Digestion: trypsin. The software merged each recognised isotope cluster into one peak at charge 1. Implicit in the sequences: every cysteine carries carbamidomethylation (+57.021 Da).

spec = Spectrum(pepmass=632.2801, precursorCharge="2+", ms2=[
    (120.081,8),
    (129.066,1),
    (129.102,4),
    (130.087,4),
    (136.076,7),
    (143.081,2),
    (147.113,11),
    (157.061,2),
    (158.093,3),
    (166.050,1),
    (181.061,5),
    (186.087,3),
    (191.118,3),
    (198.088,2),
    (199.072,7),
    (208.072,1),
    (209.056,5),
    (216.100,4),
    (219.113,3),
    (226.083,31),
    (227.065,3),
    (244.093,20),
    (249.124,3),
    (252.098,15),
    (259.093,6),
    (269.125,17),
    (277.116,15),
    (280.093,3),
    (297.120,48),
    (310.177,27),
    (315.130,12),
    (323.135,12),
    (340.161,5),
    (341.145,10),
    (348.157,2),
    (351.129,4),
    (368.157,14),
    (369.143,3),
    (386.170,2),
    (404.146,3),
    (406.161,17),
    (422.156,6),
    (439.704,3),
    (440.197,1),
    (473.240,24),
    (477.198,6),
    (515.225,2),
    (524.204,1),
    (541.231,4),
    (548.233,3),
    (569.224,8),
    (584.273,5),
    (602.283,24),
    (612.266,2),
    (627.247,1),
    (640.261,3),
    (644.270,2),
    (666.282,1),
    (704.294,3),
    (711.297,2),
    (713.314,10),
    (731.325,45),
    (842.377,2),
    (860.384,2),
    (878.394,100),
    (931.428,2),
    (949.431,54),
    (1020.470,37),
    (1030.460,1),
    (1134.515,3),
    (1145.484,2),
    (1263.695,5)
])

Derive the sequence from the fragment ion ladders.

The precursor ion (m/z 632.2801, charge 2+) has a neutral mass of 1262.546 Da.

Starting from water plus a proton (19.018), the y series reads from the C-terminus:
y1 147.113: +128.095 = K
y2 310.177: +163.064 = Y
y3 473.240: +163.063 = Y
y4 602.283: +129.043 = E
y5 731.325: +129.042 = E
y6 878.394: +147.069 = F
y7 949.431: +71.037 = A
y8 1020.470: +71.039 = A
y9 1134.515: +114.045 = N
How far from the last y ion to MH+? 129.04 = E

b series | from N-terminus | start H+ (1.007):
b2 244.093: +243.086 = a gap consistent with D + Q, or E + N, or G + W
b3 315.130: +71.037 = A
b4 386.170: +71.040 = A

The matched peptide reads ENAAFEEYYK and has a calculated mass of 1262.546 Da.

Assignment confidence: near certain, 99%
Peak labels: {"878.394": "y6", "949.431": "y7", "297.120": "b3-H2O", "731.325": "y5", "1020.470": "y8", "226.083": "b2-H2O", "310.177": "y2", "473.240": "y3", "602.283": "y4", "244.093": "b2", "406.161": "internal FEE", "368.157": "b4-H2O", "315.130": "b3", "147.113": "y1", "713.314": "y5-H2O", "569.224": "internal FEEY", "120.081": "imm(F)", "136.076": "imm(Y)", "422.156": "internal EEY", "259.093": "internal EE", "477.198": "internal AFEE", "584.273": "y4-H2O", "129.102": "y1-H2O", "216.100": "a2", "130.087": "y1-NH3", "369.143": "b4-NH3", "227.065": "b2-NH3", "1134.515": "y9", "191.118": "internal AF-CO", "439.704": "y6++", "158.093": "internal NA-CO", "219.113": "internal AF", "404.146": "internal EEY-H2O", "186.087": "internal NA", "515.225": "b5-H2O", "348.157": "internal AFE", "931.428": "y7-H2O", "644.270": "b6-H2O", "860.384": "y6-H2O", "386.170": "b4", "143.081": "internal AA"}